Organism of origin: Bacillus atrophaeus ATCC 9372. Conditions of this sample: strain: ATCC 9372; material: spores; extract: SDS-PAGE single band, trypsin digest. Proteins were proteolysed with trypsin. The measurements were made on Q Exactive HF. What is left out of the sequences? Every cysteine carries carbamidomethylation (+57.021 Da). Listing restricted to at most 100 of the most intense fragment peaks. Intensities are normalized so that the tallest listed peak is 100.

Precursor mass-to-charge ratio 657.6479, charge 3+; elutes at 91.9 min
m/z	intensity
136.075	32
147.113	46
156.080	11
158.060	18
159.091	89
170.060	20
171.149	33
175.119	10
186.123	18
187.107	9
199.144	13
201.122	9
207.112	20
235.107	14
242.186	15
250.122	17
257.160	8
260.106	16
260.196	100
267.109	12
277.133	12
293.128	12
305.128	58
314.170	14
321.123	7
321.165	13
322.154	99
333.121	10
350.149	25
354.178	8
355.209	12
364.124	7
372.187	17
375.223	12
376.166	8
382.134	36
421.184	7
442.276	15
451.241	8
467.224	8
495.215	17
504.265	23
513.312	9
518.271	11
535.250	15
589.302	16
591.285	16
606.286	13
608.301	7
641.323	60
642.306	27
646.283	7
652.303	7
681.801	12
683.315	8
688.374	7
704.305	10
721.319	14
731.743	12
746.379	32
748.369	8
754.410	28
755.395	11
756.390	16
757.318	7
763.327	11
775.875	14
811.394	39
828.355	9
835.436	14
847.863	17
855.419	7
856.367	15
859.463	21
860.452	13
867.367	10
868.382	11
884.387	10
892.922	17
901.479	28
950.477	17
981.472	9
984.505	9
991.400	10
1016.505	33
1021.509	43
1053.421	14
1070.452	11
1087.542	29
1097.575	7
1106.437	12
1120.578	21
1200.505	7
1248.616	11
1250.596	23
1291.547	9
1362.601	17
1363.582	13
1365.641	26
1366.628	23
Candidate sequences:
1. WYAGKDYADFLHEDLK (99%)
Formula: C93H127N21O27 | Calculated monoisotopic mass: 1969.9210 Da | From protein: Small ribosomal subunit protein uS3 (rpsC, A0ABM5M3U0) | Protein's organism: Bacillus atrophaeus | Observed mass: 1969.922 Da | Stretches of unproven order: G4-K5
Peaks accounted for:
* 136.08 = immonium Y
* 147.11 = y1
* 159.09 = immonium W
* 186.12 = internal GK
* 207.11 = internal YA-CO
* 235.11 = internal YA
* 242.19 = y2-H2O
* 257.16 = internal AGK
* 260.20 = y2
* 267.11 = internal HE
* 321.17 = y5 2+
* 322.15 = a2
* 350.15 = b2
* 364.12 = internal HED-H2O
* 372.19 = internal AGKD
* 375.22 = y3
* 382.13 = internal HED
* 421.18 = b3
* 451.24 = y7 2+
* 495.22 = internal LHED
* 504.27 = y4
* 641.32 = y5
* 683.32 = y11 2+
* 704.31 = b6-NH3
* 721.32 = b6
* 754.41 = y6
* 775.88 = y13 2+
* 811.39 = y14 2+
* 847.86 = b14-NH3 2+
* 856.37 = b14 2+
* 867.37 = b7-NH3
* 884.39 = b7
* 892.92 = y15 2+
* 901.48 = y7
* 1016.51 = y8
* 1053.42 = b9-NH3
* 1070.45 = b9
* 1087.54 = y9
* 1200.51 = b10-NH3
* 1250.60 = y10
* 1365.64 = y11